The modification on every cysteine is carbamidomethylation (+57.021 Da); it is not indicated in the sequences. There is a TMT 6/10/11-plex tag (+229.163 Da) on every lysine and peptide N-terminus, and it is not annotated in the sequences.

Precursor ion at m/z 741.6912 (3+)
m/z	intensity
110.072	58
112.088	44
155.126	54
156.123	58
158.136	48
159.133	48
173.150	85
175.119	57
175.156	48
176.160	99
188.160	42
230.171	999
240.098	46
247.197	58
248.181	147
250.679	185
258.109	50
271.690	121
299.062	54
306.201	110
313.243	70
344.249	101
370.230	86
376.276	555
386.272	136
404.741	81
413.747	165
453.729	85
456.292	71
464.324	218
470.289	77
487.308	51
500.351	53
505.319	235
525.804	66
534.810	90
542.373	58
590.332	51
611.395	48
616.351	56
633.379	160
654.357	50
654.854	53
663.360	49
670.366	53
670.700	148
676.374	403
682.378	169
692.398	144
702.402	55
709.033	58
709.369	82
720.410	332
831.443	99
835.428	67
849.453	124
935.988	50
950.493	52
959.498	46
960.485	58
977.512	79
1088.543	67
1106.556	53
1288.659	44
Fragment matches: y1+ (376.276); y2+ (505.319); y3+ (633.379); b1+ (386.272); b2+ (542.373); b2++ (271.690); b3+ (709.369); y2-H2O+ (487.308); y3-NH3+ (616.351); y4-H3PO4+ (702.402); y5-H3PO4+ (831.443); y6-H3PO4+ (959.498); y7-H3PO4+ (1088.543); y9-H3PO4+ (1288.659); b3-H3PO4+ (611.395); b3-H3PO4++ (306.201); b4-H3PO4++ (370.230); b5-H3PO4++ (413.747); b5-H2O++ (453.729); b6-H3PO4++ (470.289); b7-H3PO4++ (534.810); b9-H3PO4++ (663.360); prec-H3PO4+++ (709.033); imm(R-NH3) (112.088); whole tag (230.171)
Suggested sequence: RRS(ph)QSIEQES(ph)QEK 0.98
Precursor error: +0.8 ppm | Bonds covered: 6 of 12 | Protein: Pre-mRNA-splicing factor 38B (PRPF38B, Q5VTL8) | Protein positions: 525-537 | Observed mass: 2222.052 Da | Order not shown by the fragments: Q4-S10

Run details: Species: Homo sapiens. Sample details: strain: MCF-7; material: cells; mixed conditions: estrogen; estrogen plus rapamycin. Spectra were acquired on Q Exactive.